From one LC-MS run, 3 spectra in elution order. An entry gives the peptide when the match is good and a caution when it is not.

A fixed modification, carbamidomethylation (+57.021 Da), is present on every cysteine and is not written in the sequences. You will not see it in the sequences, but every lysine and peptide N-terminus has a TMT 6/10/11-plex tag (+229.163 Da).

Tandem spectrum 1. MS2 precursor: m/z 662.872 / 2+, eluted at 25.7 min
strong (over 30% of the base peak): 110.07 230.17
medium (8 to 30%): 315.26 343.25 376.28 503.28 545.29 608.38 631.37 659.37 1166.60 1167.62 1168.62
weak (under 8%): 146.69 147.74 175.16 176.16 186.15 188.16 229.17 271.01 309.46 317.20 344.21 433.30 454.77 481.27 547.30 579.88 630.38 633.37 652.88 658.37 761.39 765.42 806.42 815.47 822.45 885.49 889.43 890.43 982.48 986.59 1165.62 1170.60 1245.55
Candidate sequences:
1. LCGPYEK	low, 60%
Ions assigned: y1 = 376.28, y4 = 765.42, y5 = 822.45, y6 = 982.48, b1 = 343.25, b2 = 503.28, a1 = 315.26, whole tag = 230.17

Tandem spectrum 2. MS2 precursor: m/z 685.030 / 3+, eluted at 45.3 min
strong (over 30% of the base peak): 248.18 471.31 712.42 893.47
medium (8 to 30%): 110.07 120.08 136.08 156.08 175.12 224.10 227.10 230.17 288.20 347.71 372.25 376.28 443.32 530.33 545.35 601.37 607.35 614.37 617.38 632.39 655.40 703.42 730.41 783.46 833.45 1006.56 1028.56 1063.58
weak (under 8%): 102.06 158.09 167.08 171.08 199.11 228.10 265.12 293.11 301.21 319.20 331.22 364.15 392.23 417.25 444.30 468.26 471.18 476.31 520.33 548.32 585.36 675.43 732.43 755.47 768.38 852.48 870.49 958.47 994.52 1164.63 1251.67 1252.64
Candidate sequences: no confident match

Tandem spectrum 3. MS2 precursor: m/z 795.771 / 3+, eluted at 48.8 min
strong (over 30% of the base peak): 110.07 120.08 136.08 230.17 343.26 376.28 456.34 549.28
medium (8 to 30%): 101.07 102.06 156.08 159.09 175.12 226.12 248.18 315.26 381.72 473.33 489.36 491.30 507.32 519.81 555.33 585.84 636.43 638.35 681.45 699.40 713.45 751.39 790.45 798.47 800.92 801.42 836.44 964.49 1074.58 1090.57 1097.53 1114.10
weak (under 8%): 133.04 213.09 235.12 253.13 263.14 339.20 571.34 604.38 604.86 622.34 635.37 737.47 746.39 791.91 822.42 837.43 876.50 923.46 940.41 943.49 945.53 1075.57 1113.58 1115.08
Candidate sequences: no peptide assigned

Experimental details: The sample was sourced from Homo sapiens. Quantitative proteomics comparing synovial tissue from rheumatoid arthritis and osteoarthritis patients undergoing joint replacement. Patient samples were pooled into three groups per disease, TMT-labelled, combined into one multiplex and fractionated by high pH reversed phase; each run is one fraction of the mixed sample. Sample conditions: run type: fraction series; material: synovial tissue; mixed groups: rheumatoid arthritis pools and osteoarthritis pools; extract: high pH reversed-phase peptide fraction. Proteolysis: trypsin. Measured on Q Exactive (HCD).